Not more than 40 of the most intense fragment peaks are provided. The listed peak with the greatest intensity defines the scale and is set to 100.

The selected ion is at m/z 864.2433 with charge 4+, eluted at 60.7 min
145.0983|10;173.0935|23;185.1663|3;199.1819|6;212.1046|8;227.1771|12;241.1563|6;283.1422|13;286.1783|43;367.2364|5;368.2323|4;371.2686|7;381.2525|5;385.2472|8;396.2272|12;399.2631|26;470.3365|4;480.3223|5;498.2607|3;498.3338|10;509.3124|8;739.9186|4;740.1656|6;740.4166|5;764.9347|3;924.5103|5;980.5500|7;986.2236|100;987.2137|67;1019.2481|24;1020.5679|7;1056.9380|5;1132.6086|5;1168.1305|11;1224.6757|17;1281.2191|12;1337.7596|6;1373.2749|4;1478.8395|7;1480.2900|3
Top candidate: TALLVPNALIIATVTDRYIFVSLLSRDSTYK
Estimated confidence: 0.90
Formula: C159H261N39O46
Precursor mass error: +4.6 ppm
Share of listed intensity explained: 76%
Backbone bonds with an ion: 13 of 30
Source protein: GRAM domain-containing protein 2B (GRAMD2B, Q96HH9)
Observed mass: 3452.944 Da
What each peak is:
986.2236,y26^3
286.1783,b3
399.2631,b4
1019.2481,y27^3
173.0935,b2
1224.6757,y21^2
283.1422,internal PNA
1281.2191,y22^2
396.2272,internal PNAL
227.1771,internal LL
1168.1305,y20^2
498.3338,b5
145.0983,a2
385.2472,internal IATV
509.3124,internal PNALI
212.1046,internal PN
371.2686,a4
1337.7596,y23^2
199.1819,internal LL-28
381.2525,b4-18
924.5103,y15^2
480.3223,b5-18
1132.6086,y19^2
1056.9380,y28^3
470.3365,a5
1373.2749,y24^2
498.2607,y4
764.9347,y13^2

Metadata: The sample material stems from Homo sapiens. For digestion, trypsin was used. How were the ions fragmented? By HCD.